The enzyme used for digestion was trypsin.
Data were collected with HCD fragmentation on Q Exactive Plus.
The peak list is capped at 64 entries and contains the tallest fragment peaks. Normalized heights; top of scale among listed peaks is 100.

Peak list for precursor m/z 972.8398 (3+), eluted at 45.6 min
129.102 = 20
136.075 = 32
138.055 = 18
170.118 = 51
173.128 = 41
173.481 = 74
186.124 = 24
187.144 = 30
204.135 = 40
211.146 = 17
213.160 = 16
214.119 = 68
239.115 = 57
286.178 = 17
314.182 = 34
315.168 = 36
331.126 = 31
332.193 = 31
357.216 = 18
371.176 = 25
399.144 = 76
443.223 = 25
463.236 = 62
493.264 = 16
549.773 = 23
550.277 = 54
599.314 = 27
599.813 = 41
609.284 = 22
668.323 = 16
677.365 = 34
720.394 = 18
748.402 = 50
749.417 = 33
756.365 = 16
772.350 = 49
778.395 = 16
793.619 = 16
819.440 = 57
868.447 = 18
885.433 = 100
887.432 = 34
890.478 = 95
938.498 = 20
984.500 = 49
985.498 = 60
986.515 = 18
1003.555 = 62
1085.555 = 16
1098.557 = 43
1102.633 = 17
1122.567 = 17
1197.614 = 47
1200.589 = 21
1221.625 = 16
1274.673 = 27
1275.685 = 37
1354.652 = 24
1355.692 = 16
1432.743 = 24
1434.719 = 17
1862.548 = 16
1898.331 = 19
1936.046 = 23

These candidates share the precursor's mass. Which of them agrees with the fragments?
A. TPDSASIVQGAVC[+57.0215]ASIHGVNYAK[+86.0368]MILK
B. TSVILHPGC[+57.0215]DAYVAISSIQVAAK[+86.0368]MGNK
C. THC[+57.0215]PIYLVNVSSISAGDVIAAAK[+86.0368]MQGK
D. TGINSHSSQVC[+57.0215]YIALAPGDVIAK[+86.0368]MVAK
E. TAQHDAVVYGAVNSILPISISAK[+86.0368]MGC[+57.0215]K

C - THC[+57.0215]PIYLVNVSSISAGDVIAAAK[+86.0368]MQGK.

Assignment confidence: high
Fragment annotation: 204.135 = y2; 332.193 = y3; 463.236 = y4; 677.365 = y5; 748.402 = y6; 819.440 = y7; 890.478 = y8; 1003.555 = y9; 1102.633 = y10; 1274.673 = y12; 1432.743 = y14; 239.115 = b2; 399.144 = b3; 609.284 = b5; 772.350 = b6; 885.433 = b7; 443.223 = b7(2+); 984.500 = b8; 1098.557 = b9; 549.773 = b9(2+); 1197.614 = b10; 599.314 = b10(2+); 129.102 = y1-18; 186.124 = y2-18; 314.182 = y3-18; 315.168 = y3-17; 1354.652 = b12-17; 211.146 = int(PI); 213.160 = int(LV); 214.119 = int(VN); 286.178 = int(AK[+86.0368]); 331.126 = int(SAGD); 357.216 = int(AAK[+86.0368]); 371.176 = int(C[+57.0215]PI); 136.075 = Imm-Y; 985.498 = b8 M+1; 1275.685 = y12 M+1